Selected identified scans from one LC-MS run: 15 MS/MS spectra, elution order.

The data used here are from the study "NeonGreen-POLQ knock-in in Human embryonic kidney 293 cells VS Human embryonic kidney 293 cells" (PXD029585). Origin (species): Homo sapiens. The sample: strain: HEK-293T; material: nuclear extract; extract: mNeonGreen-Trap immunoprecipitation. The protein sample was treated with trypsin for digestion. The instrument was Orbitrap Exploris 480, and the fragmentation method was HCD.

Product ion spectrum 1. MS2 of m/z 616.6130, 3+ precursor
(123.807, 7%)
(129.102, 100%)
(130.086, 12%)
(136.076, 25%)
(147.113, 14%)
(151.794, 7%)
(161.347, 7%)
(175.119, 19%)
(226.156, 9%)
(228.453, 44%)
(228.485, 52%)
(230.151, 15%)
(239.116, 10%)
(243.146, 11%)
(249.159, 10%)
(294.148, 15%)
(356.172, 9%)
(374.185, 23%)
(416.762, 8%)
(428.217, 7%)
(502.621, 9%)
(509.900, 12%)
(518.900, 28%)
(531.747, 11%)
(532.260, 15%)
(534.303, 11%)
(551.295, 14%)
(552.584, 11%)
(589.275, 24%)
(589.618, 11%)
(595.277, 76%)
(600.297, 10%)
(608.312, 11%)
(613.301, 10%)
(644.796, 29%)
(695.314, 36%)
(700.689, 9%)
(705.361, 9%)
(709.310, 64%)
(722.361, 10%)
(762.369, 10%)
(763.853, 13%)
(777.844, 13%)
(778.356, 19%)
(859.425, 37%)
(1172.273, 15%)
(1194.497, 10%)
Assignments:
147.11: y1 +K
294.15: y2 +M[+15.9949]
531.75: b8++
644.80: b10++ +PE
709.31: b11++ +E
777.84: b12++ +H
129.10: y1-H2O
130.09: y1-NH3
230.15: y2-CH4SO
356.17: b5-NH3++
595.28: prec-CH4SO+++
136.08: Y immonium
What it could be:
1. RDRWNGYNPEEHM[+15.9949]K (very likely)
Modifications: oxidation on M13
Calculated mass: 1846.8169 Da
Mass error: +0.1 ppm
Neutral mass: 1846.817 Da

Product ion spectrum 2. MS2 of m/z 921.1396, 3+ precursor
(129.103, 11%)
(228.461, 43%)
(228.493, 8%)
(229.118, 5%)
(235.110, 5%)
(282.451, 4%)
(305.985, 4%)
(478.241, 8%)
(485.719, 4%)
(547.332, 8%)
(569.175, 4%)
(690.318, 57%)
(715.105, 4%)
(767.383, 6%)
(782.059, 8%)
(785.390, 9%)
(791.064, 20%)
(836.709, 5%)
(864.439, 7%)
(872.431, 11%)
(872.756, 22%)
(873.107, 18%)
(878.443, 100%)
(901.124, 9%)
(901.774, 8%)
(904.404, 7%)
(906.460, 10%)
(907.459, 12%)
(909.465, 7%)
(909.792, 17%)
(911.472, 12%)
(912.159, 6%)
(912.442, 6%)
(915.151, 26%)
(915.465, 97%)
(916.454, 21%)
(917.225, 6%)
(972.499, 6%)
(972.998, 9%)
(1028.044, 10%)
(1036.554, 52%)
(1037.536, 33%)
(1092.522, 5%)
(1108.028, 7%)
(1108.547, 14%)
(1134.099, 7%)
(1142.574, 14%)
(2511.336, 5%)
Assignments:
547.33: y4
911.47: y15++
1036.55: y17++ +HL
1142.57: y19++ +PD
235.11: b2 +SF
478.24: b4 +SR
690.32: b6 +PD
767.38: b13++
1108.03: b19++
129.10: y1-H2O
1028.04: y17-NH3++
872.43: b15-NH3++
915.15: prec-H2O+++
915.47: prec-NH3+++
What it could be:
1. SFSRPDHLNSHVRQVHSTERPFK (very likely)
Modifications: none
Calculated mass: 2760.3957 Da
Mass error: +0.5 ppm
Neutral mass: 2760.397 Da

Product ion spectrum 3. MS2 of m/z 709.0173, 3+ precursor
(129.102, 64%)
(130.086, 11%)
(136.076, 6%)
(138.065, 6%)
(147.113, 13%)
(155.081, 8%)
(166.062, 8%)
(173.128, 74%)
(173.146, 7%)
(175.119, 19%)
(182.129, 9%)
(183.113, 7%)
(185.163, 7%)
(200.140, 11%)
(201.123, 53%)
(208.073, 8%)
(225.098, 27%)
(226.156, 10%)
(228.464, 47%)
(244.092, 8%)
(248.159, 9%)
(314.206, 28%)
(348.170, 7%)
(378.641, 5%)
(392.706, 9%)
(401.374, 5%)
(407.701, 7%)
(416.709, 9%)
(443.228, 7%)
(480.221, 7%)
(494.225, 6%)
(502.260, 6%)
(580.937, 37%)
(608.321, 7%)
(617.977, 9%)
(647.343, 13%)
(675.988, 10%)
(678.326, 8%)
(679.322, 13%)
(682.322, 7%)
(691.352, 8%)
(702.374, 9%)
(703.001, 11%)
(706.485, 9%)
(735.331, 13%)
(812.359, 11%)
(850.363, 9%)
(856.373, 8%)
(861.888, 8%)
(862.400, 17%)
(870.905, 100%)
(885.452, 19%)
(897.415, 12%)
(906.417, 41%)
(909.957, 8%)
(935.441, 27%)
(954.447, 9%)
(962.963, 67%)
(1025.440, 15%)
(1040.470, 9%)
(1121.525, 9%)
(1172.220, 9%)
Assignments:
175.12: y1 +R
647.34: y7
392.71: y8++ +H
885.45: y9 +T
443.23: y9++
679.32: y13++
870.91: y17++
906.42: y18++ +A
962.96: y19++ +L
201.12: b2 +TV
314.21: b3 +L
861.89: y17-H2O++
862.40: y17-NH3++
897.42: y18-H2O++
954.45: y19-NH3++
183.11: b2-H2O
173.13: a2
703.00: prec-H2O+++
155.08: int(PG)
What it could be:
1. TVLAPGNDRNSDTHGTLGSGR (very likely)
Modifications: none
Calculated mass: 2124.0308 Da
Mass error: -0.3 ppm
Neutral mass: 2124.030 Da

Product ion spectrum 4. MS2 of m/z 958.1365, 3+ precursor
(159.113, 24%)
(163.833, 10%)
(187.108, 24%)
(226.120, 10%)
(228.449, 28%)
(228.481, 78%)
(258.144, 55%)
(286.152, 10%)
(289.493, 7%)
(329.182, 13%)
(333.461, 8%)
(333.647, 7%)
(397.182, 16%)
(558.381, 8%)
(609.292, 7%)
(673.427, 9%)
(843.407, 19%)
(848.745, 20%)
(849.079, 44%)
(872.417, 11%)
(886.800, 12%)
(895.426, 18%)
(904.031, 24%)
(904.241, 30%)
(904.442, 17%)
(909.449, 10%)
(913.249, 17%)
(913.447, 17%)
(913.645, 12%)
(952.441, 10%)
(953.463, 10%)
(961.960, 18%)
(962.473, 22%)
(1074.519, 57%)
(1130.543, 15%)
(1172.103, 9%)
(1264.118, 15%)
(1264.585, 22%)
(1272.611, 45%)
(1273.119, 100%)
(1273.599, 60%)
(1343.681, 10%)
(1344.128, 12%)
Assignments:
558.38: y4
913.45: y15++
961.96: y16++ +P
1074.52: y18++ +PQ
872.42: y23+++
187.11: b2 +SV
258.14: b3 +A
329.18: b4 +A
1272.61: b13
904.44: y15-H2O++
953.46: y16-NH3++
1264.12: y22-NH3++
159.11: a2
226.12: int(APG)
397.18: int(PGNQ)
What it could be:
1. SVAAPGNQPQPQPQQQSPEDDDRKVR (very likely)
Modifications: none
Calculated mass: 2871.3860 Da
Mass error: +0.6 ppm
Neutral mass: 2871.388 Da

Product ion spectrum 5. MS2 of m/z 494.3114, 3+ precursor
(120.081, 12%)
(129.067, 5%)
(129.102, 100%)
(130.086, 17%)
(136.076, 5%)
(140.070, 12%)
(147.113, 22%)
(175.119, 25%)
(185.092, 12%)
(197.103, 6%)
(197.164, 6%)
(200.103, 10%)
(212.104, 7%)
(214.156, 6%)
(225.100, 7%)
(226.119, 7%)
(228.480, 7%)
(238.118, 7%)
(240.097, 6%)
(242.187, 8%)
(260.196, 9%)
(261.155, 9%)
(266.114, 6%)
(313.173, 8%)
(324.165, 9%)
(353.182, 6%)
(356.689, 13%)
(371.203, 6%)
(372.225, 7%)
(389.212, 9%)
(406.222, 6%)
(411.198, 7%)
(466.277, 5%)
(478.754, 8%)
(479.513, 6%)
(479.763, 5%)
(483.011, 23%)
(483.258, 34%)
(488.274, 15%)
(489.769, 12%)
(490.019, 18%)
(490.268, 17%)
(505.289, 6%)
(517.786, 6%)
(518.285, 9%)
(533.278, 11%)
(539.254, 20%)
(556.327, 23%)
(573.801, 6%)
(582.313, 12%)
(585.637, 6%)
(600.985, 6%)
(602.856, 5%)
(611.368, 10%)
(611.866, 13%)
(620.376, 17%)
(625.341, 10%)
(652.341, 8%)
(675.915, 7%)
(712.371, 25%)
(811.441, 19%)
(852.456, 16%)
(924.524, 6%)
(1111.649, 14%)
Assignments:
147.11: y1 +K
260.20: y2 +I
1111.65: y9
556.33: y9++
620.38: y10++ +K
242.19: b2 +KL
611.37: b10++
129.10: y1-H2O
130.09: y1-NH3
611.87: y10-NH3++
602.86: b10-NH3++
What it could be:
1. KLKPEQIRVEIK (very likely)
Modifications: none
Calculated mass: 1479.9137 Da
Mass error: -0.9 ppm
Neutral mass: 1479.912 Da
Probable second peptide in the scan: QTAQQIVSHVQNK (3+, m/z 494.27): y2 261.16, y3 389.21, y5 625.34, y6 712.37, y7 811.44, y8 924.52

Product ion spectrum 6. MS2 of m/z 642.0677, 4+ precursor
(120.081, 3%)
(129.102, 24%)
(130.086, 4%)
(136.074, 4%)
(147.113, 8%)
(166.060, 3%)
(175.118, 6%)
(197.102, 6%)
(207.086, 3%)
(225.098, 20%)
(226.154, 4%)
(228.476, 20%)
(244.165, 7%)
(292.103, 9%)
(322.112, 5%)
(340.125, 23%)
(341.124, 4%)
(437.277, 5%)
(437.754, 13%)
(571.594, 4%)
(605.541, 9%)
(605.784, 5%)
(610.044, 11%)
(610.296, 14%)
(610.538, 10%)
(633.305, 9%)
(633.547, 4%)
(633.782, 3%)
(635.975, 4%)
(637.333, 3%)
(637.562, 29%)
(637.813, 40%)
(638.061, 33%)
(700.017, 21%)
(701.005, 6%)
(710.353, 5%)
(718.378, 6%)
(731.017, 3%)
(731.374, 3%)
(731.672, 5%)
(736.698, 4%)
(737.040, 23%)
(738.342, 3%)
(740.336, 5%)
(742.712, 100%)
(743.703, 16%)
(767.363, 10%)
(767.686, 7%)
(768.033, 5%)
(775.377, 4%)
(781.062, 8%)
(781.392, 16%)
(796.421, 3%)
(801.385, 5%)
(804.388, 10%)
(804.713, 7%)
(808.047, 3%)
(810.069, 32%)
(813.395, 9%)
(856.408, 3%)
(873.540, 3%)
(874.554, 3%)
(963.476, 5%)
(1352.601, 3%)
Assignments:
147.11: y1 +K
437.75: y7++
742.71: y18+++
781.06: y19+++ +D
810.07: y20+++ +S
225.10: b2 +HS
340.13: b3 +D
129.10: y1-H2O
130.09: y1-NH3
963.48: y16-NH3++
207.09: b2-H2O
322.11: b3-H2O
197.10: a2
637.56: prec-H2O++++
637.81: prec-NH3++++
120.08: F immonium
638.06: prec-NH3++++ 13C
781.39: y19+++ 13C
What it could be:
1. HSDPWGRQDQQQLDRPFNRGK (very likely)
Modifications: none
Calculated mass: 2564.2381 Da
Mass error: +1.4 ppm
Neutral mass: 2564.242 Da

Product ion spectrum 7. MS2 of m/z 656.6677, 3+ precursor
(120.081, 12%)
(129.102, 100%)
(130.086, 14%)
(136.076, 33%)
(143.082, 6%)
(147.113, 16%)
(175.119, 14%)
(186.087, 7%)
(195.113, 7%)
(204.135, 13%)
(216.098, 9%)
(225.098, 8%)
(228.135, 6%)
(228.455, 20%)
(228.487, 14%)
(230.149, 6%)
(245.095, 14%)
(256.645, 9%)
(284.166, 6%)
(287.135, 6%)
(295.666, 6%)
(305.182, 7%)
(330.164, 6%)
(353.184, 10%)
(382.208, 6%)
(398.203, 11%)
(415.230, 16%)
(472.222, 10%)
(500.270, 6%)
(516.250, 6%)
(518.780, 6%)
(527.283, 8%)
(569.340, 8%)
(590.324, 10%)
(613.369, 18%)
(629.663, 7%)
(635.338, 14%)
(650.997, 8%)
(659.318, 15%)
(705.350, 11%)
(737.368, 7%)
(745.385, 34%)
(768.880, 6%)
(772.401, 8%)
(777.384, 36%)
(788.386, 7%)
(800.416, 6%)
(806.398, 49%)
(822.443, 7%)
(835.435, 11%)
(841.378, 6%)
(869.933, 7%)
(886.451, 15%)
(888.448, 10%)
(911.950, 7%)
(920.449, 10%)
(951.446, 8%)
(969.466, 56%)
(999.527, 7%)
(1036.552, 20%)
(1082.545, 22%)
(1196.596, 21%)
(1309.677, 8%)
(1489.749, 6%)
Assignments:
147.11: y1 +K
204.14: y2 +G
305.18: y3 +T
590.32: y5 +RE
295.67: y5++
705.35: y6 +D
353.18: y6++
806.40: y7 +T
969.47: y8 +Y
1082.55: y9 +L
1196.60: y10 +N
1309.68: y11 +I
777.38: y13++ +PM[+15.9949]
869.93: y15++ +GQ
920.45: y16++ +T
230.15: b2 +KT
415.23: b4 +GQ
256.65: b5++ +P
659.32: b6 +M[+15.9949]
330.16: b6++
772.40: b7 +I
886.45: b8 +N
999.53: b9 +L
500.27: b9++
129.10: y1-H2O
130.09: y1-NH3
788.39: y7-H2O
951.45: y8-H2O
745.39: y13-CH4SO++
768.88: y13-NH3++
888.45: y16-CH4SO++
911.95: y16-NH3++
398.20: b4-NH3
822.44: b8-CH4SO
635.34: prec-CH4SO+++
651.00: prec-NH3+++
186.09: int(GQ)
228.14: int(IN)
245.10: int(PM[+15.9949])
287.14: int(TGQ)
472.22: int(PM[+15.9949]IN)
136.08: Y immonium
What it could be:
1. KTGQPM[+15.9949]INLYTDRETGK (near certain)
Modifications: oxidation on M6
Calculated mass: 1966.9782 Da
Mass error: +1.5 ppm
Neutral mass: 1966.981 Da

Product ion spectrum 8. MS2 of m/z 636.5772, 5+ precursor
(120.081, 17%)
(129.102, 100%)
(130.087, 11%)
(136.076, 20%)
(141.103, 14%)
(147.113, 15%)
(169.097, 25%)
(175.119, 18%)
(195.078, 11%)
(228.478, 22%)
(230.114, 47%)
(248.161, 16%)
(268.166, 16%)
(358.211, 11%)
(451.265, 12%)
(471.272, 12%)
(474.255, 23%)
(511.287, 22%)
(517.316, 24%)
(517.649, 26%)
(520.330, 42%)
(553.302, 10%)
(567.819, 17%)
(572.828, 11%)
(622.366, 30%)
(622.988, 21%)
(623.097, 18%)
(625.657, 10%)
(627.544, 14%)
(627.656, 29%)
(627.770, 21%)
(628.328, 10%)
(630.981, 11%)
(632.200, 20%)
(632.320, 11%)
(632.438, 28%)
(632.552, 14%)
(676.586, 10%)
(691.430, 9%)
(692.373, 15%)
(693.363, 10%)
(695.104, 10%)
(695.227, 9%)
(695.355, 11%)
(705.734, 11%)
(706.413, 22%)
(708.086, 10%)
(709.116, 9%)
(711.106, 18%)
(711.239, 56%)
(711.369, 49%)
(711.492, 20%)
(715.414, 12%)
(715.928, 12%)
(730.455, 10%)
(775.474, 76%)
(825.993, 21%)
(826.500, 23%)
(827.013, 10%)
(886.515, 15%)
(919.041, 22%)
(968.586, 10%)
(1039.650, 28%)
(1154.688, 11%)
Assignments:
147.11: y1 +K
248.16: y2 +T
474.26: y4 +PE
730.46: y6 +KK
1039.65: y9 +PLV
520.33: y9++
1154.69: y10 +D
691.43: y12++ +VK
775.47: y14++ +PA
517.32: y14+++
825.99: y15++ +T
919.04: y17++ +SV
968.59: y18++ +V
230.11: b2 +TQ
358.21: b3 +K
572.83: b11++
622.37: b12++ +V
715.41: b14++ +VS
129.10: y1-H2O
130.09: y1-NH3
706.41: b14-H2O++
268.17: int(PAV)
451.27: int(QKPP)
511.29: int(PAVKD)
517.65: y14+++ 13C
826.50: y15++ 13C
What it could be:
1. TQKPPQKPAPAVVSVTPAVKDPLVKKPETK (near certain)
Modifications: none
Calculated mass: 3177.8489 Da
Mass error: +0.2 ppm
Neutral mass: 3177.850 Da

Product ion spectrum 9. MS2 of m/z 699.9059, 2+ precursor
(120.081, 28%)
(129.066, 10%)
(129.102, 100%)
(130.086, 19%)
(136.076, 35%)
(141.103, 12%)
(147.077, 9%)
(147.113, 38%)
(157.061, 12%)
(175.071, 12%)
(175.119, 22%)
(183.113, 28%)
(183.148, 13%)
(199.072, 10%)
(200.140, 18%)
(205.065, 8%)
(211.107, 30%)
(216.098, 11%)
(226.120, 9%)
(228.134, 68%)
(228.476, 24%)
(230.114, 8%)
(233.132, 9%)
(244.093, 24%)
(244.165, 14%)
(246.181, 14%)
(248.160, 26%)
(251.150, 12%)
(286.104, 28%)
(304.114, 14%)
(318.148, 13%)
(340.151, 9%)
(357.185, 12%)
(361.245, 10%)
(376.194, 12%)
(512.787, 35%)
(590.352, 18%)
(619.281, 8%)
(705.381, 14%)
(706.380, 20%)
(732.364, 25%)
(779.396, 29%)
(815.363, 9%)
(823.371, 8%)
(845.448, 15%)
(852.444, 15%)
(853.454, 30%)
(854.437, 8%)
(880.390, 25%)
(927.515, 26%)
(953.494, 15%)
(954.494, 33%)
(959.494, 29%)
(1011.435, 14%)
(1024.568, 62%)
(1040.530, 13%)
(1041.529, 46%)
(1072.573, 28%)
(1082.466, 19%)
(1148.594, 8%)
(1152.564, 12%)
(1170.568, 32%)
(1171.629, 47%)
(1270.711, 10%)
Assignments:
175.12: y1 +R
376.19: y3 +SN
619.28: y5 +QD
732.36: y6 +L
845.45: y7 +I
959.49: y8 +N
1072.57: y9 +L
1270.71: y11 +VV
What it could be:
1. KVVLNILQDSNR (very likely)
Modifications: none
Calculated mass: 1397.7991 Da
Mass error: -1.3 ppm
Neutral mass: 1397.797 Da
Probable second peptide in the scan: LNESTFDTQITK (2+, m/z 698.85): y1 147.11, b2 228.13, y2 248.16, y3 361.25, y5 590.35, y6 705.38, y7 852.44, y8 953.49, y9 1040.53

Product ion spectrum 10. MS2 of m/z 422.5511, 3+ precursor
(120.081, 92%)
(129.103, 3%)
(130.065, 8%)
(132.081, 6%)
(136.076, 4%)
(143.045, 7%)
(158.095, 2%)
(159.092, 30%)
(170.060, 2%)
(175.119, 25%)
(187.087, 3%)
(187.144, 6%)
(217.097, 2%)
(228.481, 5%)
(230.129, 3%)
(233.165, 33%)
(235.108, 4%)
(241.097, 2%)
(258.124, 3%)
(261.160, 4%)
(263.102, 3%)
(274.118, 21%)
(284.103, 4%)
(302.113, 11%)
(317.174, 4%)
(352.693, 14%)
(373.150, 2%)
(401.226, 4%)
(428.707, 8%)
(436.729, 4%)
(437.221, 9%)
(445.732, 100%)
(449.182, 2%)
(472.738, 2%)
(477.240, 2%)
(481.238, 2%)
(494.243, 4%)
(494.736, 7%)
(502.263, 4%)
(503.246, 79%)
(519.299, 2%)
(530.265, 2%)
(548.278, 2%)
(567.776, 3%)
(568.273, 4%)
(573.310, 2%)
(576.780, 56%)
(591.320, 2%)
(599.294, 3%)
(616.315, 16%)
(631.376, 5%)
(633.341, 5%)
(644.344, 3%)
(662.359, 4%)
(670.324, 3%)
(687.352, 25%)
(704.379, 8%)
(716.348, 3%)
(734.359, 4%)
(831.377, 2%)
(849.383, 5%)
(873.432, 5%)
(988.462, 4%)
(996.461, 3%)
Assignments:
175.12: y1 +R
519.30: y4 +TSR
633.34: y5 +N
317.17: y5++
704.38: y6 +A
352.69: y6++
445.73: y7++ +W
503.25: y8++ +D
576.78: y9++ +F
261.16: b2 +LF
158.10: y1-NH3
401.23: y3-NH3
616.32: y5-NH3
687.35: y6-NH3
873.43: y7-NH3
436.73: y7-H2O++
437.22: y7-NH3++
988.46: y8-NH3
494.24: y8-H2O++
494.74: y8-NH3++
567.78: y9-H2O++
233.17: a2
230.13: int(WA-CO)
235.11: int(FD-CO)
258.12: int(WA)
263.10: int(FD)
274.12: int(DW-CO)
302.11: int(DW)
373.15: int(DWA)
449.18: int(FDW)
120.08: F immonium
159.09: W immonium
568.27: y9-H2O++ 13C
What it could be:
1. LFDWANTSRR (near certain)
Modifications: none
Calculated mass: 1264.6313 Da
Mass error: +0.2 ppm
Neutral mass: 1264.631 Da

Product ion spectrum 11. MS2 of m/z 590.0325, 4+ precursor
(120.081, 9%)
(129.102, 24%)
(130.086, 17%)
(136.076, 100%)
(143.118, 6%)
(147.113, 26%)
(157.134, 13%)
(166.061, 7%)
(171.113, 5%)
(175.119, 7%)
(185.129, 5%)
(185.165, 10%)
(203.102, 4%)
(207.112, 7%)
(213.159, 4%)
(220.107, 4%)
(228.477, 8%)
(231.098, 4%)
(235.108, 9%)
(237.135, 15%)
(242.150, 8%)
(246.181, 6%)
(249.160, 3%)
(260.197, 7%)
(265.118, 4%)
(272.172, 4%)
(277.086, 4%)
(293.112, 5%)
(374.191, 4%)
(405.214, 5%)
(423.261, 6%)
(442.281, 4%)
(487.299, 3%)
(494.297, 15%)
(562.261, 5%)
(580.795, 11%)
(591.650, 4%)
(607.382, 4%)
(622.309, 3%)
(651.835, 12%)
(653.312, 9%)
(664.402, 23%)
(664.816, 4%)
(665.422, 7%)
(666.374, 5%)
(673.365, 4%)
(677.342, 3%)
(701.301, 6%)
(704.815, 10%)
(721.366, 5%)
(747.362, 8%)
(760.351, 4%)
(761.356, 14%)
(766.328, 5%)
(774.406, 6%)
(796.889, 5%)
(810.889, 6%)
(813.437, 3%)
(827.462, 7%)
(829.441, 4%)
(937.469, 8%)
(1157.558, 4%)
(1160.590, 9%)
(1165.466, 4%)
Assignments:
147.11: y1 +K
260.20: y2 +I
423.26: y3 +Y
494.30: y4 +A
607.38: y5 +L
664.40: y6 +G
827.46: y7 +Y
237.14: b2 +VH
374.19: b3 +H
562.26: b9++
701.30: b11++ +YD
129.10: y1-H2O
130.09: y1-NH3
143.12: int(GL-CO)
157.13: int(LA-CO)
171.11: int(GL)
185.13: int(LA)
207.11: int(AY-CO)
235.11: int(AY)
242.15: int(GLA)
265.12: int(YE-CO)
293.11: int(YE)
405.21: int(YGLA)
136.08: Y immonium
What it could be:
1. VHHEEKAYEYDEYGLAYIK (near certain)
Modifications: none
Calculated mass: 2356.1012 Da
Mass error: -0.1 ppm
Neutral mass: 2356.101 Da

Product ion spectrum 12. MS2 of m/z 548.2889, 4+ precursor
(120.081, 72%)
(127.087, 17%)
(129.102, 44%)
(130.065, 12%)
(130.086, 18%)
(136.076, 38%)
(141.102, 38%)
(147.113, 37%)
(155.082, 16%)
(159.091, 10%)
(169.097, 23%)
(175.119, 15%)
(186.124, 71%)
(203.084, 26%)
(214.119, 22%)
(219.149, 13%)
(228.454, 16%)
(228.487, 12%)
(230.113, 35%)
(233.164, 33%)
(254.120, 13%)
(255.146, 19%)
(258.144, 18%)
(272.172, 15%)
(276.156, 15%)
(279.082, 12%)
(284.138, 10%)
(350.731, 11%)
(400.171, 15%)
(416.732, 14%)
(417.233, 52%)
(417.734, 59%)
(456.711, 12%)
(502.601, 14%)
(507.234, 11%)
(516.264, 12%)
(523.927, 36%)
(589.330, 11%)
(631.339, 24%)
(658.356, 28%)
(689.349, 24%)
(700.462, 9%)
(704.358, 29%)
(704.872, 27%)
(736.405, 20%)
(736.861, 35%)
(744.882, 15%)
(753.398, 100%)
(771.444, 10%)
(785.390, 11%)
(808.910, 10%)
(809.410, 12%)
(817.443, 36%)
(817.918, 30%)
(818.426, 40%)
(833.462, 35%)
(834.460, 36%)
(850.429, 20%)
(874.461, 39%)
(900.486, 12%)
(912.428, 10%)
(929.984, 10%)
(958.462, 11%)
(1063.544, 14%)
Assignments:
147.11: y1 +K
700.46: y6
350.73: y6++
631.34: y11++
704.87: y12++ +F
753.40: y13++ +P
502.60: y13+++
817.92: y14++ +E
874.46: y15++ +I
214.12: b2 +NV
129.10: y1-H2O
130.09: y1-NH3
744.88: y13-NH3++
808.91: y14-H2O++
809.41: y14-NH3++
929.98: y16-NH3++
186.12: a2
120.08: F immonium
818.43: y14++ 13C
What it could be:
1. NVTQIEPFCLETDRRGALK (very likely)
Modifications: none
Calculated mass: 2189.1263 Da
Mass error: +0.1 ppm
Neutral mass: 2189.126 Da
Probable second peptide in the scan: APGSAGHYELPWVEK (3+, m/z 547.61): b2 169.10, y2 276.16, y5 658.36, y6 771.44, y7 900.49, y8 1063.54

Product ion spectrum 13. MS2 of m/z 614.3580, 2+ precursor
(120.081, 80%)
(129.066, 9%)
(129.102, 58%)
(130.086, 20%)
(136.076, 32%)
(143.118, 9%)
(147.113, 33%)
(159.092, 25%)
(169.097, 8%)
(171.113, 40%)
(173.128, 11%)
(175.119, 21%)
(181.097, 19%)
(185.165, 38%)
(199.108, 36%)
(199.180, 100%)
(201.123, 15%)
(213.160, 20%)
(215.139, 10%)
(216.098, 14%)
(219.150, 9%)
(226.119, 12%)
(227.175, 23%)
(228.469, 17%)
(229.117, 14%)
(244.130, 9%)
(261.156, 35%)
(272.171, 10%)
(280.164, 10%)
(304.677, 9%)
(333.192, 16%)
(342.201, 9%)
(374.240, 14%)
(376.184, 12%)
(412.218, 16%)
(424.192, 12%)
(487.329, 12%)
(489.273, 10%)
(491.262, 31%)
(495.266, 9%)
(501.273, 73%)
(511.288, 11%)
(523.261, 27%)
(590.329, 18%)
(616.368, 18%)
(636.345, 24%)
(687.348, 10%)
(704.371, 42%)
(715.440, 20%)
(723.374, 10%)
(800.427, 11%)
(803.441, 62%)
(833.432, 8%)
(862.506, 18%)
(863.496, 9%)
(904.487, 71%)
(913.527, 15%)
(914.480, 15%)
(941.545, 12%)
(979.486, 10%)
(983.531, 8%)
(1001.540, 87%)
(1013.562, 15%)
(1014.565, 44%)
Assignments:
147.11: y1 +K
333.19: y2 +W
491.26: y4 +GT
590.33: y5 +V
704.37: y6 +N
803.44: y7 +V
904.49: y8 +T
1001.54: y9 +P
501.27: y9++
227.18: b2 +II
129.10: y1-H2O
130.09: y1-NH3
687.35: y6-NH3
983.53: y9-H2O
199.18: a2
171.11: int(PT-CO)
173.13: int(TV-CO)
181.10: int(PT-H2O)
199.11: int(PT)
201.12: int(TV)
412.22: int(PTVN)
511.29: int(PTVNV)
159.09: W immonium
What it could be:
1. IIPTVNVGTWK (near certain)
Modifications: none
Calculated mass: 1226.7023 Da
Mass error: -0.7 ppm
Neutral mass: 1226.701 Da
Probable second peptide in the scan: TQHGVLSQQFVELINK (3+, m/z 614.34): y2 261.16, y3 374.24, b4 424.19, b5 523.26, y5 616.37, b6 636.35, y6 715.44, b7 723.37, y7 862.51

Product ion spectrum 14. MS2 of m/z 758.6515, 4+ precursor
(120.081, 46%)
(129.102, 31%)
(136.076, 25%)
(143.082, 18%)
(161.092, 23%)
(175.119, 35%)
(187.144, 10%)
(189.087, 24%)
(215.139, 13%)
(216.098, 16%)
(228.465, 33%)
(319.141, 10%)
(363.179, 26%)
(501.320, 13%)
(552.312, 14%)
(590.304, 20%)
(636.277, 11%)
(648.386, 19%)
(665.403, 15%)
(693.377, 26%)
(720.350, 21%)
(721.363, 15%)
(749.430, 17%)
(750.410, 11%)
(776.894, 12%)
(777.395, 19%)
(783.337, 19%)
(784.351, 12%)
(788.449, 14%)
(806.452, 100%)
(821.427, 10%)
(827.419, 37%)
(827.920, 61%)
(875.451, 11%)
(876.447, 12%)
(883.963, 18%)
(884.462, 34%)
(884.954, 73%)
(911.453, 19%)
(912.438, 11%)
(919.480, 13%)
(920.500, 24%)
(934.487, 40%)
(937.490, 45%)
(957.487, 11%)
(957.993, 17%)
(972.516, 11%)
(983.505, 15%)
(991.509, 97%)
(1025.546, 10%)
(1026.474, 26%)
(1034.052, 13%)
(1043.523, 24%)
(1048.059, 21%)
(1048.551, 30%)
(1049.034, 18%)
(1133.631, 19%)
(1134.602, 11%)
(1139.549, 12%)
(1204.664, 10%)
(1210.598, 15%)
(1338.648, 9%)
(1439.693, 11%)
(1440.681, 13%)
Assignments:
175.12: y1 +R
501.32: y4 +NVI
648.39: y5 +F
749.43: y6 +T
806.45: y7 +G
937.49: y8 +M
721.36: b12++
884.95: b15++ +VLD
590.30: b15+++
934.49: b16++ +V
991.51: b17++ +N
1048.06: b18++ +L
788.45: y7-H2O
919.48: y8-H2O
1139.55: b10-H2O
876.45: b15-NH3++
187.14: int(TL-CO)
215.14: int(TL)
120.08: F immonium
What it could be:
1. KGQTHTLEDFQRVLDVNLMGTFNVIR (very likely)
Modifications: none
Calculated mass: 3030.5709 Da
Mass error: +2.0 ppm
Neutral mass: 3030.577 Da

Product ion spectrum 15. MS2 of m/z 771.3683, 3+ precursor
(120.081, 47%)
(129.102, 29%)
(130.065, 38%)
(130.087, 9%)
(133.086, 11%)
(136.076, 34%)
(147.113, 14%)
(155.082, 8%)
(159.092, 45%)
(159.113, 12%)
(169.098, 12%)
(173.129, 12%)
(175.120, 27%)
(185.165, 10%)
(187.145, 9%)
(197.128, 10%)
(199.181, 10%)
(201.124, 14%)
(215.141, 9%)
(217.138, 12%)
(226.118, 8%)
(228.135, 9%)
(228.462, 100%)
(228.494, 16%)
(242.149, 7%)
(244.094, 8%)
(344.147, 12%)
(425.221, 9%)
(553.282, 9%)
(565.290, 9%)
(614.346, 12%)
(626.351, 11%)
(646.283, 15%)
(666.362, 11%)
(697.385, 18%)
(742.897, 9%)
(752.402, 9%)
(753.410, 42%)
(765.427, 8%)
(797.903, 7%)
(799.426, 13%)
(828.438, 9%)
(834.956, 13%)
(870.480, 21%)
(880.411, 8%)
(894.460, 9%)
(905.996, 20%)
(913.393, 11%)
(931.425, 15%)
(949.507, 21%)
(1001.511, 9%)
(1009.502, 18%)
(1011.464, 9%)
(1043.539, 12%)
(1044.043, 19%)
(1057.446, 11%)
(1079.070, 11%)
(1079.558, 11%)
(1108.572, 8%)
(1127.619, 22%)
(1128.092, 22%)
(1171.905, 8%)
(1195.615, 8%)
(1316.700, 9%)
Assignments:
147.11: y1 +K
425.22: y3 +FM
553.28: y4 +Q
666.36: y5 +I
765.43: y6 +V
894.46: y7 +E
1009.50: y8 +D
1108.57: y9 +V
1195.62: y10 +S
646.28: b6
931.43: b9 +PST
880.41: b16++
129.10: y1-H2O
130.09: y1-NH3
913.39: b9-H2O
344.15: int(VDE)
120.08: F immonium
159.09: W immonium
What it could be:
1. [-17.0265]-QGFSKDPSTWSVDEVIQFMK (near certain)
Modifications: cyclisation to pyroglutamate on the N-terminus
Calculated mass: 2311.0831 Da
Mass error: -0.0 ppm
Neutral mass: 2311.083 Da